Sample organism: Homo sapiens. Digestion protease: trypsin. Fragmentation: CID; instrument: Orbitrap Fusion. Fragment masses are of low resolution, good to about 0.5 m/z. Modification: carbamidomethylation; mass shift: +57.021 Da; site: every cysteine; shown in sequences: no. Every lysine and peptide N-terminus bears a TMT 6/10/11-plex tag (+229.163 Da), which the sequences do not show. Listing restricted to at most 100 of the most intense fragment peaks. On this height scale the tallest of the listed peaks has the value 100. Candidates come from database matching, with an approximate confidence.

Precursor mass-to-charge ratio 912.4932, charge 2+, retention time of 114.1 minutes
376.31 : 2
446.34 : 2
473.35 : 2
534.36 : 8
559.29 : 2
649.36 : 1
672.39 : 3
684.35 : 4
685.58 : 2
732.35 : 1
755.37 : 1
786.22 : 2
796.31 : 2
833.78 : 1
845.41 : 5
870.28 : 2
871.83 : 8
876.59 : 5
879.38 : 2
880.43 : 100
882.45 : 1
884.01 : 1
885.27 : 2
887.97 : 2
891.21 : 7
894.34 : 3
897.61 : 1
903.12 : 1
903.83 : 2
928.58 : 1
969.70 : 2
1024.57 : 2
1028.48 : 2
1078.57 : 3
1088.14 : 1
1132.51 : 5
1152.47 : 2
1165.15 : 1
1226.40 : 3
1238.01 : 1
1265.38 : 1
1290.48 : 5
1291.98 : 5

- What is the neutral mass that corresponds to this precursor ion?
  1822.972 Da = 2 × (m/z − 1.00728).

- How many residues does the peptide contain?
  It contains 12 residues.

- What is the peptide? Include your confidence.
  SELLNELM[+15.9949]DSAK
Posterior probability: 0.99

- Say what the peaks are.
  y1 = 376.31, y3 = 534.36, b3 = 559.29, b4 = 672.39, b7 = 1028.48, y8 = 1152.47, b9 = 1290.48

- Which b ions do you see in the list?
  b3, b4, b7 and b9.

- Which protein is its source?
  Small ribosomal subunit protein mS39 (PTCD3, Q96EY7), residues 608 to 619.

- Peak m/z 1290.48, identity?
  m/z 1290.48: b9, the first 9 residues (SELLNELMD), charge 1+.